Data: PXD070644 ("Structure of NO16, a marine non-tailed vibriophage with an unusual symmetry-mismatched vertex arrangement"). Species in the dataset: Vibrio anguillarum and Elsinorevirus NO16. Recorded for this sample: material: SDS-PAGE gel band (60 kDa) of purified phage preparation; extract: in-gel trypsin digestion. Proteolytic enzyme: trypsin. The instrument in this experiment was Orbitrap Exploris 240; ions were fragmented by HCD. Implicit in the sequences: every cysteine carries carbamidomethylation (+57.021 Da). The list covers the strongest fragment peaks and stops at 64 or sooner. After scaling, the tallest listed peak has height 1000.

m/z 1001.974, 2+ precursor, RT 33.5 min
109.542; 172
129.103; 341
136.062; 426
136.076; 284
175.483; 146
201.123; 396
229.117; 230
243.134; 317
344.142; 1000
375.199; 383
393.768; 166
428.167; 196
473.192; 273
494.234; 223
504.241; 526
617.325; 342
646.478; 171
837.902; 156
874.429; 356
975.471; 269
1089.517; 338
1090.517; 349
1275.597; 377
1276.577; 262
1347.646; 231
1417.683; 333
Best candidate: IDDIEAAWNTGAEIEGGNK (confident)
Mods: none | Molecular formula: C85H131N23O33 | Theoretical neutral mass: 2001.9280 Da | Measured neutral mass: 2001.933 Da | Stretches of unproven order: I1-D2, I4-E5, G11-E13, G16-K19
Fragment matches: 129.10 (y1-H2O), 201.12 (a2), 229.12 (b2), 243.13 (IE internal), 344.14 (b3), 375.20 (y4), 504.24 (y5), 617.33 (y6), 874.43 (y9), 975.47 (y10), 1089.52 (y11), 1090.52 (y11 13C), 1275.60 (y12), 1417.68 (y14)